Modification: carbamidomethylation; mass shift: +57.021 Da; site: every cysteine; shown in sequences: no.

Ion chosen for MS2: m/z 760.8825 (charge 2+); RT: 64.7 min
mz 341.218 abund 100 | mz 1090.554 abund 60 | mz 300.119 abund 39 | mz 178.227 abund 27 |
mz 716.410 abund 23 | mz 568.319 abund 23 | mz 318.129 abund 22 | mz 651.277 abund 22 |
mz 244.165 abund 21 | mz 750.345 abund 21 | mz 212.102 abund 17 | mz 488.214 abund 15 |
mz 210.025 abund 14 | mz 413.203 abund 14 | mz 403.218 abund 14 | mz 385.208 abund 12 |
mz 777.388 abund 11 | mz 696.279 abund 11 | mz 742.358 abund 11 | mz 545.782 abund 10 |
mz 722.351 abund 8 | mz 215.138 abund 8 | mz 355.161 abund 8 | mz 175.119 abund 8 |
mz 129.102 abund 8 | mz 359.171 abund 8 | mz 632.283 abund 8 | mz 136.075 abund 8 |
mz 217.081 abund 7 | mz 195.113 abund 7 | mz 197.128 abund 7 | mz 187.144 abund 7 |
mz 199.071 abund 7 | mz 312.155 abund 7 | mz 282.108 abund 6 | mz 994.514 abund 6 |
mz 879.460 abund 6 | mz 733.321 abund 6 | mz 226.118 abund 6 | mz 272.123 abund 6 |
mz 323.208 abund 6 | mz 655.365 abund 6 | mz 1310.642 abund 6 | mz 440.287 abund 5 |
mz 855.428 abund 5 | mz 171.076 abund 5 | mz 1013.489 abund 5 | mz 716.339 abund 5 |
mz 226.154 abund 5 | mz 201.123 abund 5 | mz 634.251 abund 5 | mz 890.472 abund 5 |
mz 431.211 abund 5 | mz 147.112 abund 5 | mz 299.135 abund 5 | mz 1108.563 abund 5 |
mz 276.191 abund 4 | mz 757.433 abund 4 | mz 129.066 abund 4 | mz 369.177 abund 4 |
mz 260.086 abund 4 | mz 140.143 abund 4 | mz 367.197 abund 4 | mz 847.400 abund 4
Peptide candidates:
- TN(deam)TIPNFEYVPPK - very high, 98%
Mods: deamidation on N2 | Elemental formula: C71H105N15O22 | Error: -3.6 ppm | Backbone bonds with an ion: 8 of 12 | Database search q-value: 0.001 | Order not fixed by the main ion series: T1-N2, P5-N6, F7-Y9
Peak identities: 129.102 is y1-H2O+; 136.075 is Y immonium; 147.112 is y1+; 187.144 is TI-CO internal; 195.113 is PP internal; 197.128 is VP internal; 199.071 is b2-H2O+; 212.102 is PN internal; 215.138 is TI internal; 217.081 is b2+; 226.154 is y2-H2O+; 244.165 is y2+; 300.119 is b3-H2O+; 318.129 is b3+; 323.208 is y3-H2O+; 341.218 is y3+; 359.171 is PNF internal; 403.218 is a4+; 413.203 is b4-H2O+; 431.211 is b4+; 440.287 is y4+; 488.214 is PNFE internal; 545.782 is y9++; 651.277 is PNFEY internal; 750.345 is PNFEYV internal; 879.460 is y7+; 1090.554 is y9+

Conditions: Taxon: Magallana hongkongensis. Larval shell proteins resuspended in 8 M urea, reduced with TCEP, alkylated with iodoacetamide, quenched with DTT, trypsin digested, C18 desalted; nanoLC (Ultimate 3000) with Orbitrap Fusion Lumos MS/MS. Recorded for this sample: material: larval shell; time: larva. The protease used was trypsin. Fragmentation was carried out by HCD, with Orbitrap Fusion Lumos as the instrument.